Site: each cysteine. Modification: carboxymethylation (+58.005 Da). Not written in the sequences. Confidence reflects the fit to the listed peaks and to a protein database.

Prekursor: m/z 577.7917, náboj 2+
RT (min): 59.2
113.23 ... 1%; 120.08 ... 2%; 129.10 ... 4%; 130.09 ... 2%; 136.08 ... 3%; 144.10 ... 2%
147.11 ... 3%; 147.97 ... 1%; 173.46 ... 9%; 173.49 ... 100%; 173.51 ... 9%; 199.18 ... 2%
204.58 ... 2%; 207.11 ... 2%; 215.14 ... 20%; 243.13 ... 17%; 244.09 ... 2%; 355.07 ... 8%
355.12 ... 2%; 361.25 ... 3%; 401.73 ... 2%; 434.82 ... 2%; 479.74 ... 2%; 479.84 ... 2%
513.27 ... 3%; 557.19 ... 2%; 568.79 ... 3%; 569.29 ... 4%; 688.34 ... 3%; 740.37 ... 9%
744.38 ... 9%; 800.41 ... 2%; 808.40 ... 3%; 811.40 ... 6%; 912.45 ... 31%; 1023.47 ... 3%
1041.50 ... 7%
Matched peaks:
147.11 → y1 +K
361.25 → y3 +TI
740.37 → y6 +CFA
811.40 → y7 +A
912.45 → y8 +T
1041.50 → y9 +E
243.13 → b2 +IE
129.10 → y1-H2O
130.09 → y1-NH3
1023.47 → y9-H2O
215.14 → a2
568.79 → precursor-H2O^2
569.29 → precursor-NH3^2
120.08 → imm. F
Candidate sequences:
- IETACFATIK: 0.99
Mods: only the fixed ones
Theoretical neutral mass: 1153.5689 Da
Intensity explained: 39%
Bonds covered: 6 of 9
Precursor neutral mass: 1153.569 Da
Order not fixed by the main ion series: C5-A7, T8-I9

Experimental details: organism=Sus scrofa. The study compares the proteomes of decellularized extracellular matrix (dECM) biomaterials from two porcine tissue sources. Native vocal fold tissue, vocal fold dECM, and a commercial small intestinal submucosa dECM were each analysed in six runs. Conditions of this sample: material: vocal fold; treatment: native (not decellularized). Peptides were produced with trypsin as the protease. What were the spectra measured on? Orbitrap Fusion.